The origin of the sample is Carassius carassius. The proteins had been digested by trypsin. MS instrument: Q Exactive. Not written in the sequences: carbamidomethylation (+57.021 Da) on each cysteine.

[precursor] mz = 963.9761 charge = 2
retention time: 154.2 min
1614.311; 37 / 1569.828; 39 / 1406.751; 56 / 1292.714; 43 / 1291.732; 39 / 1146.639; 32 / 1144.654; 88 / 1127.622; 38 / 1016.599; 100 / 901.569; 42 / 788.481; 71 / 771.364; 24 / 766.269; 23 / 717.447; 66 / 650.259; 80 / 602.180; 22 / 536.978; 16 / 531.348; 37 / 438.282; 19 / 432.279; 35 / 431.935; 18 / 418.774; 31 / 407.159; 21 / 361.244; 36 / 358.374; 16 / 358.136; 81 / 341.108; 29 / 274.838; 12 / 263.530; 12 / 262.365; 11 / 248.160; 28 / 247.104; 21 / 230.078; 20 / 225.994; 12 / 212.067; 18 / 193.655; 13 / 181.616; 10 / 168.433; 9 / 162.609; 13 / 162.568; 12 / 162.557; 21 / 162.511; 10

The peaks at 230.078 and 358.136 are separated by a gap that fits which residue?
The difference is 128.058, which corresponds to glutamine (Q), residue mass 128.059.

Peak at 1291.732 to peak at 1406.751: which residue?
The spacing of 115.019 matches aspartate (D), whose residue mass is 115.027.

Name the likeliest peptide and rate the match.
DNQYDFQDIASVVALTK
Certainty: 0.99

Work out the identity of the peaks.
212.067  b2-H2O+
230.078  b2+
248.160  y2+
341.108  b3-NH3+
358.136  b3+
361.244  y3+
432.279  y4+
531.348  y5+
717.447  y7+
766.269  b6-NH3+
788.481  y8+
901.569  y9+
1016.599  y10+
1127.622  y11-NH3+
1144.654  y11+
1291.732  y12+
1406.751  y13+
1569.828  y14+

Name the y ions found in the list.
y2, y3, y4, y5, y7, y8, y9, y10, y11, y12, y13 and y14.

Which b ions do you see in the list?
b2 and b3.